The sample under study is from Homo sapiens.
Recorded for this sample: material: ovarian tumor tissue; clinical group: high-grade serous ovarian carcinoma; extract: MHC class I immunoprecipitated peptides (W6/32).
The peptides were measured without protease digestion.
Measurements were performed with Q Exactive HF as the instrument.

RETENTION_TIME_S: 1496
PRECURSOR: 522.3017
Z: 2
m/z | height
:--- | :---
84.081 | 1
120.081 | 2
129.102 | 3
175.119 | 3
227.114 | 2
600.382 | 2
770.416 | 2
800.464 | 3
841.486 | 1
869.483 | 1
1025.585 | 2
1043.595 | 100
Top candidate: SRAEVVGAVR
Posterior probability: 90%
Formula: C43H78N16O14 | Error: +0.5 ppm | Bonds covered: 4 of 9 | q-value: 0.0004 | Residues the ladder does not order: S1-R2, A3-E4, V5-A8
Matched peaks: y1 +R = 175.119, y6 = 600.382, y8 +AE = 800.464, b8 = 770.416, b9 +V = 869.483, b2-NH3 = 227.114, a9 = 841.486, p = 1043.595